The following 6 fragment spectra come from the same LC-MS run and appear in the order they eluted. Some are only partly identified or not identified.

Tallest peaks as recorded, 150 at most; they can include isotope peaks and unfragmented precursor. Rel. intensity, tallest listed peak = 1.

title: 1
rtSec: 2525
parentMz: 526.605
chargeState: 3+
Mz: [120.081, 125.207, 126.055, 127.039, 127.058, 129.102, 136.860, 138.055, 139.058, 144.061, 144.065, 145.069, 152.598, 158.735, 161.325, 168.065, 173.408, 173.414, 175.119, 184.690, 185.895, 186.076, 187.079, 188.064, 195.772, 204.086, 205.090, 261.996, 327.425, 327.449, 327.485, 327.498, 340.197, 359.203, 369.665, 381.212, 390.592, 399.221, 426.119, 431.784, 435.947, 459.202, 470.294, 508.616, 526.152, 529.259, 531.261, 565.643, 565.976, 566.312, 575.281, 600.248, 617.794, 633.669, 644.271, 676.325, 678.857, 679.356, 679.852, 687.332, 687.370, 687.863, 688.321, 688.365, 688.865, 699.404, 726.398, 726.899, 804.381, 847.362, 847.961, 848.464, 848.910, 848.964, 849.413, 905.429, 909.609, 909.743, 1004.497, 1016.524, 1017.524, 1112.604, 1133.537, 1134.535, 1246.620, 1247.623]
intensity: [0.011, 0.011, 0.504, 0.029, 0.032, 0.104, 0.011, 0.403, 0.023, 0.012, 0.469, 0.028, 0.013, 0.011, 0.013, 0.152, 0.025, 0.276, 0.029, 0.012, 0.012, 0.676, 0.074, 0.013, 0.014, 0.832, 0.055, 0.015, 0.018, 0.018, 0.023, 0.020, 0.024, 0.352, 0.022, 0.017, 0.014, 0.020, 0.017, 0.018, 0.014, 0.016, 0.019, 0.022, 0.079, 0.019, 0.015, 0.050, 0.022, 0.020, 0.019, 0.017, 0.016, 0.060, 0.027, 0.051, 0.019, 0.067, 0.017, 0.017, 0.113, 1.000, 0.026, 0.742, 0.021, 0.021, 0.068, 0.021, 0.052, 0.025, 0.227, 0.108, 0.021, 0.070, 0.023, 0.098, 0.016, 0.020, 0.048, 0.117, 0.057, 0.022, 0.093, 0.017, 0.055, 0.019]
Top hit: KLEVTQTTDPSR with O-linked sugar of composition HexNAc1 (+203.079 Da) (unlocalised)
Confidence in the match: high
Peak labels:
ion	m/z
HexNAc fragment	138.06
HexNAc fragment M+1	139.06
HexNAc fragment	144.07
HexNAc fragment M+1	145.07
HexNAc-2H2O	168.07
y1	175.12
HexNAc-H2O	186.08
HexNAc-H2O M+1	187.08
HexNAc	204.09
HexNAc M+1	205.09
y3	359.20
b4	470.29
y5	575.28
y6	676.33
Y0^2+	687.86
Y0^2+ M+1	688.37
Y0^2+ M+2	688.87
b6	699.40
y7	804.38
y8	905.43
y9	1004.50
b9	1016.52
b9 M+1	1017.52
y10	1133.54
y10 M+1	1134.54
y11	1246.62
y11 M+1	1247.62

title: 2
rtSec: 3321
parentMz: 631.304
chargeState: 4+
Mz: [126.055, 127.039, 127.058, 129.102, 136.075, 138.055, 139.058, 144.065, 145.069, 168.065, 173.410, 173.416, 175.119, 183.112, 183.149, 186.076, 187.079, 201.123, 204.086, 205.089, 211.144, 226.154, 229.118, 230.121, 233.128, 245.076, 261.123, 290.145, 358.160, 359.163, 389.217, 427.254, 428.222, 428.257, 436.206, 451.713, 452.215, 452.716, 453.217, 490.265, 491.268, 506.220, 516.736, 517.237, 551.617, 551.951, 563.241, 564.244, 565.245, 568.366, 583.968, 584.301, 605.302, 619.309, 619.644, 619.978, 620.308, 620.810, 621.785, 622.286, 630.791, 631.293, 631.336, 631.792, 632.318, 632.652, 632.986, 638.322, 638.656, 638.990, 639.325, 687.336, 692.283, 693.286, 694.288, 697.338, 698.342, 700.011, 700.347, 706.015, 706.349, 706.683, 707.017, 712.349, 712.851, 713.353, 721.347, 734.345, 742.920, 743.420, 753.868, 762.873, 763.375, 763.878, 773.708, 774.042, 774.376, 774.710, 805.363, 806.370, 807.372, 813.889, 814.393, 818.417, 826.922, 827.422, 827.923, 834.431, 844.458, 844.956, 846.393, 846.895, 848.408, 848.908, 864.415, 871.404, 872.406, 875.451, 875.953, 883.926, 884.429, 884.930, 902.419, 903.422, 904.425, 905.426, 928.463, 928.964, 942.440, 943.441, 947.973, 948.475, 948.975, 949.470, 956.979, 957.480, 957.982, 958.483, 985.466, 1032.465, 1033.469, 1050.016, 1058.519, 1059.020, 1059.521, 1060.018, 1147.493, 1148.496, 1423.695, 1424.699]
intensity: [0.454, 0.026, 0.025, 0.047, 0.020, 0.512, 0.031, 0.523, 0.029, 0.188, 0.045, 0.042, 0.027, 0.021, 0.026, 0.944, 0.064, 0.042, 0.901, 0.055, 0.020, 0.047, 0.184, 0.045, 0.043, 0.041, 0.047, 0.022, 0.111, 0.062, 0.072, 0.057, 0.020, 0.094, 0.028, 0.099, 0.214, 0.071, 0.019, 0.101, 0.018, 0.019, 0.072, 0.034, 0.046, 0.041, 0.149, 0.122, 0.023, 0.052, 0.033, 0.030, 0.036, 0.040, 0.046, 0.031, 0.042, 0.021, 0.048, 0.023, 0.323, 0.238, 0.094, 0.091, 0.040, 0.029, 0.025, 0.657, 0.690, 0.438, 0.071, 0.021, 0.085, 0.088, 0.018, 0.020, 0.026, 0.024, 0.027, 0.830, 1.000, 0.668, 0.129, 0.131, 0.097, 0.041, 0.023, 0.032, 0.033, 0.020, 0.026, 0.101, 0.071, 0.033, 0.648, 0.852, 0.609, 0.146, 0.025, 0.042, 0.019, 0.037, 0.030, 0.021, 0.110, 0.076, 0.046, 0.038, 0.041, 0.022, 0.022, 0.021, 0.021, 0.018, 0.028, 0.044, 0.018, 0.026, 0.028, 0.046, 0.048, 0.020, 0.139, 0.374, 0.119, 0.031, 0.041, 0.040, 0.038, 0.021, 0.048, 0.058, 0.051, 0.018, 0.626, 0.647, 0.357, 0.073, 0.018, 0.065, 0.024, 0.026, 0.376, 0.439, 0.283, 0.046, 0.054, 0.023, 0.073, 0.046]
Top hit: YPKTPSPTVAHESNWAK + O-linked sugar of composition HexNAc3 (+609.238 Da) (site open)
Confidence in the match: high
Peak labels:
ion	m/z
y1-18	129.10
imm. Y	136.08
HexNAc fragment	138.06
HexNAc fragment M+1	139.06
HexNAc fragment	144.07
HexNAc fragment M+1	145.07
HexNAc-2H2O	168.07
HexNAc-H2O	186.08
HexNAc-H2O M+1	187.08
y2-17	201.12
HexNAc	204.09
HexNAc M+1	205.09
internal-PK	226.15
a2	233.13
b2	261.12
b3	389.22
y7^2+	436.21
b4	490.27
b4 M+1	491.27
y15^3+	551.62
y15^3+ M+1	551.95
y16^3+	583.97
y16^3+ M+1	584.30
y5	605.30
y11^2+	620.31
y11^2+ M+1	620.81
Y0^3+	638.32
Y0^3+ M+1	638.66
Y0^3+ M+2	638.99
Y0^3+ M+3	639.33
b13^2+	698.34
Y1^3+	706.02
Y1^3+ M+1	706.35
Y1^3+ M+2	706.68
Y1^3+ M+3	707.02
y13^2+	712.35
y13^2+ M+1	712.85
y13^2+ M+2	713.35
y6	734.35
y14-18^2+	753.87
y14^2+	762.87
y14^2+ M+1	763.38
y14^2+ M+2	763.88
y15^2+	826.92
y15^2+ M+1	827.42
y15^2+ M+2	827.92
b15^2+	848.41
b15^2+ M+1	848.91
y7	871.40
y7 M+1	872.41
y16^2+	875.45
y16^2+ M+1	875.95
b16^2+	883.93
b16^2+ M+1	884.43
b16^2+ M+2	884.93
y8	942.44
y8 M+1	943.44
Y0^2+	956.98
Y0^2+ M+1	957.48
Y0^2+ M+2	957.98
Y0^2+ M+3	958.48
Y1^2+	1058.52
Y1^2+ M+1	1059.02
Y1^2+ M+2	1059.52
Y1^2+ M+3	1060.02
y13	1423.70
y13 M+1	1424.70

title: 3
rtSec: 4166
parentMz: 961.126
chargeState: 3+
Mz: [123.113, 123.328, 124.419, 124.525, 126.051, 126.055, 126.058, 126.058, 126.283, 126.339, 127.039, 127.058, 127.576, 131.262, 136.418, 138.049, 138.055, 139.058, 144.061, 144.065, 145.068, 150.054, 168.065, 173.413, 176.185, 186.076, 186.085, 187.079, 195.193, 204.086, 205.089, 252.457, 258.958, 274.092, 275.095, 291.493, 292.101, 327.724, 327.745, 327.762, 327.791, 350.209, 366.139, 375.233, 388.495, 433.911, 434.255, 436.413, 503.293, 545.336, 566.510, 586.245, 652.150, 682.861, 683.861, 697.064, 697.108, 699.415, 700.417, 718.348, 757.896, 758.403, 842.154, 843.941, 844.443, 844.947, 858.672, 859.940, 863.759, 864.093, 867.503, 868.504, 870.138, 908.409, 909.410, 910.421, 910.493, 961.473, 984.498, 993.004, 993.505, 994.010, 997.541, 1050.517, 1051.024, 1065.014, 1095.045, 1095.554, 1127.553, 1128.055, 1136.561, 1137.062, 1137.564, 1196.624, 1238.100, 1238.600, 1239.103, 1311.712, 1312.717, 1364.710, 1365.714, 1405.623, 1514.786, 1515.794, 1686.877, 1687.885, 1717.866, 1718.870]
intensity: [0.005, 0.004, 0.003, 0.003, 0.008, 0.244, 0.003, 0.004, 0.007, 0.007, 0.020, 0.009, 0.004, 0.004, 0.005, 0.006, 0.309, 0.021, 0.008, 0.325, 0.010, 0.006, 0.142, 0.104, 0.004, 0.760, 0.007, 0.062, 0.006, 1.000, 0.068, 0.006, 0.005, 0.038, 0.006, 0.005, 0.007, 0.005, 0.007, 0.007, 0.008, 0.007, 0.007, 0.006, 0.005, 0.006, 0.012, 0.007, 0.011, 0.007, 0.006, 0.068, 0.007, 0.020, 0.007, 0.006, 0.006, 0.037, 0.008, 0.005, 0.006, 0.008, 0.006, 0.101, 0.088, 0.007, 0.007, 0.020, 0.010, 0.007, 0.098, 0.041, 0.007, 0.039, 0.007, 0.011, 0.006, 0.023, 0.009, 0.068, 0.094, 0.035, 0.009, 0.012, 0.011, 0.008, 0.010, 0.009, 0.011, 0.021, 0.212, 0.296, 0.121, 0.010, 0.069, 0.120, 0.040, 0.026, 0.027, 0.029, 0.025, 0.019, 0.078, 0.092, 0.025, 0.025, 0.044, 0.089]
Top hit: no peptide assigned

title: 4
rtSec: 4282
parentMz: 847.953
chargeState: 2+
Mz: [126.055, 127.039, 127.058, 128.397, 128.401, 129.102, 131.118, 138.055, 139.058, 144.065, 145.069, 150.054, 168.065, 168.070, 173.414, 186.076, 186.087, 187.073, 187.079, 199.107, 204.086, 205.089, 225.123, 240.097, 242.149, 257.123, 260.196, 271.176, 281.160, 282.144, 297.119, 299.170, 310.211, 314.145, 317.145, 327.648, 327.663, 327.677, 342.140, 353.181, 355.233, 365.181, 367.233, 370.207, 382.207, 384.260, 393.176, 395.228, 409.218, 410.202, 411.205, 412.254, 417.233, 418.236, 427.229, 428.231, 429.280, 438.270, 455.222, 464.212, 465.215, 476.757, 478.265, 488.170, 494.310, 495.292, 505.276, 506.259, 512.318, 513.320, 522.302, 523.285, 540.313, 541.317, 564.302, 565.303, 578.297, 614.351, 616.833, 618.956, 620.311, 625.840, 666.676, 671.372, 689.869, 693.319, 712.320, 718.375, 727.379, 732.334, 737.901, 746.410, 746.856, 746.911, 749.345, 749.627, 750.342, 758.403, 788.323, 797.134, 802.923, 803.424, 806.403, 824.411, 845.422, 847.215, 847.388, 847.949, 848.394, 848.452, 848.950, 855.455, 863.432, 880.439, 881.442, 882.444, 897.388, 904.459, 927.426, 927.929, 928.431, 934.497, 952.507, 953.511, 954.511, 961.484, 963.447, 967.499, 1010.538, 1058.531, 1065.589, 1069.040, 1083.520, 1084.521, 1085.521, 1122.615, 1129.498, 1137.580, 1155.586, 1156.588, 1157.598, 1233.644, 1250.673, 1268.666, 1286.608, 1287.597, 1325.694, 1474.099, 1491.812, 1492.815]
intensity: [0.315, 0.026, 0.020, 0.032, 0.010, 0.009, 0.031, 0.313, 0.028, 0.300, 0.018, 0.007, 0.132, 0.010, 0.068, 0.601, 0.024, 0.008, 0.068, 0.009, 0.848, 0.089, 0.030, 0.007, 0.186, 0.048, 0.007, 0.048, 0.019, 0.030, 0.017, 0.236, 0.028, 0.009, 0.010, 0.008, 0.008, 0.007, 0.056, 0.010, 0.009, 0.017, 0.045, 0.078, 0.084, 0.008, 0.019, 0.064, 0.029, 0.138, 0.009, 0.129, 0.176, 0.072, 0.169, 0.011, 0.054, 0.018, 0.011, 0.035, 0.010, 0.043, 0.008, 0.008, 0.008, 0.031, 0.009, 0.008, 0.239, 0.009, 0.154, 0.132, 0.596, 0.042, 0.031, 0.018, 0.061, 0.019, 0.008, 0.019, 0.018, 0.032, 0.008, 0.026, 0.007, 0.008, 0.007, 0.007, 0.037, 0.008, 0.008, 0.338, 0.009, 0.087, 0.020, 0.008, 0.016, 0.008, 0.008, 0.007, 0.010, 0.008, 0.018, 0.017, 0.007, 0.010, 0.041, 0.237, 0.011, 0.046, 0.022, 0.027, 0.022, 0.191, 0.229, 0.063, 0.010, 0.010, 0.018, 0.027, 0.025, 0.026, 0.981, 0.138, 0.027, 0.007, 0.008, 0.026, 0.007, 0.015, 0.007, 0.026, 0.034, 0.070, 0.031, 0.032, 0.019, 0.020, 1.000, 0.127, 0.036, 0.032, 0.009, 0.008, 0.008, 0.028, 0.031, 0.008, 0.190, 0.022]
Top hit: LQQGIPPS(O-HexNAc1)GPAGELK
Confidence in the match: high
Peak labels:
ion	m/z
y1-18	129.10
HexNAc fragment	138.06
HexNAc fragment M+1	139.06
HexNAc fragment	144.07
HexNAc fragment M+1	145.07
HexNAc-2H2O	168.07
HexNAc-H2O	186.08
internal-QG	186.09
HexNAc-H2O M+1	187.08
HexNAc	204.09
HexNAc M+1	205.09
b2-17	225.12
b2	242.15
internal-QQ	257.12
internal-PPS	282.14
internal-QGI	299.17
internal-QQG	314.15
b3-17	353.18
b3	370.21
internal-IPPS	395.23
b4-18	409.22
b4-17	410.20
b4-17 M+1	411.21
b4	427.23
b4 M+1	428.23
y10^2+	476.76
a5	512.32
a5 M+1	513.32
b5-18	522.30
b5-17	523.29
b5	540.31
b5 M+1	541.32
y6	614.35
y13^2+	625.84
y7	671.37
Y0^2+	746.41
Y0^2+ M+1	746.91
p^2+	847.95
p^2+ M+1	848.45
p^2+ M+2	848.95
y9	855.46
y10-18	934.50
y10	952.51
y10 M+1	953.51
y10 M+2	954.51
y12	1122.62
y13-17	1233.64
Y0	1491.81
Y0 M+1	1492.82

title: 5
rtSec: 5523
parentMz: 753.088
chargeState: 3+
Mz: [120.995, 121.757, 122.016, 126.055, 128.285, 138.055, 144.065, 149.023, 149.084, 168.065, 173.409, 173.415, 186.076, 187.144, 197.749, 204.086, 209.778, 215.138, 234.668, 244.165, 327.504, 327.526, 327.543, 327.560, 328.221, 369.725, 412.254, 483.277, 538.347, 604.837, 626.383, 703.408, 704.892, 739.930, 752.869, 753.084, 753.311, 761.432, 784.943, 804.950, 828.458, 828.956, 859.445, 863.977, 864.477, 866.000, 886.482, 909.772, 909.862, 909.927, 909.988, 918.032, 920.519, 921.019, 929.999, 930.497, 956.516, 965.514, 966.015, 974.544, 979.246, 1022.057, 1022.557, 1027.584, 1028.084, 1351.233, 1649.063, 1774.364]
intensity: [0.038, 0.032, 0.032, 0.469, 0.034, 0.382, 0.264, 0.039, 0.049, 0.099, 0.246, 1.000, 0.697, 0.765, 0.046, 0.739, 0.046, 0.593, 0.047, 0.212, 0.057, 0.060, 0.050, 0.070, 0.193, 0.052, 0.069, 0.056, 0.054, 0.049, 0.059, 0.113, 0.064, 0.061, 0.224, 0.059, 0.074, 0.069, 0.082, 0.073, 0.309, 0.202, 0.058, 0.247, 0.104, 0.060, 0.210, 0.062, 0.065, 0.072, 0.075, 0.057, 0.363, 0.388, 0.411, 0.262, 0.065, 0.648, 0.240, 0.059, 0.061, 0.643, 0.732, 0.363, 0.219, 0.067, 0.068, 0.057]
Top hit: not identified

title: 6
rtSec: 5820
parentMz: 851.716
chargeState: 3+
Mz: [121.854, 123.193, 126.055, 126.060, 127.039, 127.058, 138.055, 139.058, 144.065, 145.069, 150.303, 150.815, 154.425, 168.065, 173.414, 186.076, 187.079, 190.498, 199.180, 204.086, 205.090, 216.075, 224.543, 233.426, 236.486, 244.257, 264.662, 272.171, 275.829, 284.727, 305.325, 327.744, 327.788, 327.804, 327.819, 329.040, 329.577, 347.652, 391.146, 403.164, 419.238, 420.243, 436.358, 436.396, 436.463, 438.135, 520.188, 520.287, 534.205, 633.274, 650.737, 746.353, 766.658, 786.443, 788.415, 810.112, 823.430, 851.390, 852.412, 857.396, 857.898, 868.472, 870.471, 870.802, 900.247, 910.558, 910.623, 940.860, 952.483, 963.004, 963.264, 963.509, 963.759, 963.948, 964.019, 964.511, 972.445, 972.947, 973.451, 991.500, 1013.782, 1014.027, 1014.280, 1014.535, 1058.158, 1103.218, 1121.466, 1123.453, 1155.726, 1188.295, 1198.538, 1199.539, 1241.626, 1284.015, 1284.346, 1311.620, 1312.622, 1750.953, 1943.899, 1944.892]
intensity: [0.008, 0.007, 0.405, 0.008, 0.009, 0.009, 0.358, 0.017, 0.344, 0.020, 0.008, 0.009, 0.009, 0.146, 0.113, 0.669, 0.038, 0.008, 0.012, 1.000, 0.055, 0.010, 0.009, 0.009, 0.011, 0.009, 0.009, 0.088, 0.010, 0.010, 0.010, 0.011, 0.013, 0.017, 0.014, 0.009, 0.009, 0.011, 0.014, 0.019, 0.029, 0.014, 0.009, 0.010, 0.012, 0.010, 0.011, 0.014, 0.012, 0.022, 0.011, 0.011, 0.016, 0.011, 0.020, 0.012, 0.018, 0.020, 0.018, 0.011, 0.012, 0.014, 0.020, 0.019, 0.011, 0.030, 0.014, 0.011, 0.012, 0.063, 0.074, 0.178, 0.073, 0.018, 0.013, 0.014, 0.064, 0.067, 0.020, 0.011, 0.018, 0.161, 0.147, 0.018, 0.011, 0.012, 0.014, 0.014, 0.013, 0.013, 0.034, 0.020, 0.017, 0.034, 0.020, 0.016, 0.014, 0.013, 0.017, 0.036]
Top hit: VMC(cam)ELIDMETTTTFPR, carrying O-linked sugar of composition HexNAc3 (+609.238 Da) at an undetermined site
Confidence in the match: high
Peak labels:
ion	m/z
HexNAc fragment	138.06
HexNAc fragment M+1	139.06
HexNAc fragment	144.07
HexNAc fragment M+1	145.07
HexNAc-2H2O	168.07
HexNAc-H2O	186.08
HexNAc-H2O M+1	187.08
HexNAc	204.09
HexNAc M+1	205.09
y2	272.17
b3	391.15
internal-C(cam)EL	403.16
y3	419.24
y3 M+1	420.24
b4	520.19
y4	520.29
internal-MC(cam)EL	534.21
b5	633.27
b6	746.35
y7	823.43
y14^2+	857.40
y14^2+ M+1	857.90
Y0^2+	972.45
Y0^2+ M+1	972.95
Y0^2+ M+2	973.45
b9	1121.47
y10	1198.54
y10 M+1	1199.54
y11	1311.62
y11 M+1	1312.62
Y0	1943.90
Y0 M+1	1944.89

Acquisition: Sample: Homo sapiens. Method development for quantitative O-glycoproteomics using data-independent acquisition with a spectral library of core1 O-glycopeptides built from cell lines and human serum. Sample conditions: material: cells; extract: tryptic digest, VVA lectin enrichment (Tn glycopeptides). Proteins were cut into peptides with trypsin. Mass spectrometer: Orbitrap Fusion. Fragmentation method: HCD.